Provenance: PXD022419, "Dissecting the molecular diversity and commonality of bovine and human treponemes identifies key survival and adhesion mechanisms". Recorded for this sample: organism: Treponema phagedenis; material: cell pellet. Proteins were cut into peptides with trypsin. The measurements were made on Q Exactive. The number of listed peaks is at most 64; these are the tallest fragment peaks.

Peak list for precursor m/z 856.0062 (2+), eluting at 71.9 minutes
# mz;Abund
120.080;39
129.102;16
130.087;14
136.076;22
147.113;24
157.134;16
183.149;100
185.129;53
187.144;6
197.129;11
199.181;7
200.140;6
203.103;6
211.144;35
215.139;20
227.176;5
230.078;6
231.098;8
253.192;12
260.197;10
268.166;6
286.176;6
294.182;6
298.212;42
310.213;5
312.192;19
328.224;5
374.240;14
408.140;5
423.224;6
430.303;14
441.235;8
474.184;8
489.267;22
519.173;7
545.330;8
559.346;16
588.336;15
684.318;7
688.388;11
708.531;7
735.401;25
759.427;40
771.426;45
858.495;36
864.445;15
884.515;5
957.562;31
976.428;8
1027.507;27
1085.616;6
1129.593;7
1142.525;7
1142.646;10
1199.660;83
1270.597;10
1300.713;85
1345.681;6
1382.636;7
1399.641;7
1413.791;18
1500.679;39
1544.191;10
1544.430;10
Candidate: IAILTGGQVVAEELGIK
P(correct): 99%
Explained intensity: 49%
Backbone bonds with an ion: 14 of 16
Observed mass: 1709.998 Da
Residues the ladder does not order: I1-A2, L14-G15
Annotated peaks: 147.113 -> y1 +K; 260.197 -> y2 +I; 430.303 -> y4 +LG; 559.346 -> y5 +E; 688.388 -> y6 +E; 759.427 -> y7 +A; 858.495 -> y8 +V; 957.562 -> y9 +V; 1085.616 -> y10 +Q; 1142.646 -> y11 +G; 1199.660 -> y12 +G; 1300.713 -> y13 +T; 1413.791 -> y14 +L; 185.129 -> b2 +IA; 298.212 -> b3 +I; 129.102 -> y1-H2O; 130.087 -> y1-NH3; 157.134 -> a2; 187.144 -> int(LT-CO); 197.129 -> int(LT-H2O); 199.181 -> int(IL-CO); 215.139 -> int(LT); 227.176 -> int(IL); 310.213 -> int(ILT-H2O); 328.224 -> int(ILT)